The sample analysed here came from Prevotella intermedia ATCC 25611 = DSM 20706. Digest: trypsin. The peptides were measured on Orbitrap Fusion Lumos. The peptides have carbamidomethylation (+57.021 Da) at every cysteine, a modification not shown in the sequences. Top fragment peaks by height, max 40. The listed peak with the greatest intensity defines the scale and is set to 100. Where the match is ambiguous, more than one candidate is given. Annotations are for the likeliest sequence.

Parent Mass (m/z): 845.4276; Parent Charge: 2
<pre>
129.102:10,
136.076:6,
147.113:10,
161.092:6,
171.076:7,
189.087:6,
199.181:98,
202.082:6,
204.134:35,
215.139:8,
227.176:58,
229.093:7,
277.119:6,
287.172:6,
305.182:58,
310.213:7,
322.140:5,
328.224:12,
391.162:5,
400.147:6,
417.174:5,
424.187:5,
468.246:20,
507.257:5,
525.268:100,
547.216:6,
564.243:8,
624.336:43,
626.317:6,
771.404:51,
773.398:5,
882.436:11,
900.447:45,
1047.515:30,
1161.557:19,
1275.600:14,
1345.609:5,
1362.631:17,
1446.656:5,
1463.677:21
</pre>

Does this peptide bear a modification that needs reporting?
No modification to report.

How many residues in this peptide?
The peptide has 15 residues.

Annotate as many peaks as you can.
147.11 -> y1, 204.13 -> y2, 305.18 -> y3, 468.25 -> y4, 525.27 -> y5, 624.34 -> y6, 771.40 -> y7, 900.45 -> y8, 1047.52 -> y9, 1161.56 -> y10, 1275.60 -> y11, 1362.63 -> y12, 1463.68 -> y13, 227.18 -> b2, 328.22 -> b3, 129.10 -> y1-H2O, 287.17 -> y3-H2O, 507.26 -> y5-H2O, 882.44 -> y8-H2O, 1345.61 -> y12-NH3, 1446.66 -> y13-NH3, 310.21 -> b3-H2O, 626.32 -> b6-NH3, 199.18 -> a2, 161.09 -> int TS-CO, 171.08 -> int TS-H2O, 189.09 -> int TS, 202.08 -> int SN, 215.14 -> int LT, 229.09 -> int NN, 277.12 -> int FE, 322.14 -> int GYT, 391.16 -> int NFE, 417.17 -> int TSNN, 424.19 -> int FEF, 136.08 -> Imm-Y

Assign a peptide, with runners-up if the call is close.
LLTSNNFEFVGYTGK - confident, 99%

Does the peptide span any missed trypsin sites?
Count: 0.

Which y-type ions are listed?
y1, y2, y3, y4, y5, y6, y7, y8, y9, y10, y11, y12 and y13.

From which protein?
BACON domain-containing protein (PIOMA14_I_1839, A0A0S3ULN6), residues 457 to 471; number of other genes with the same peptide: 13.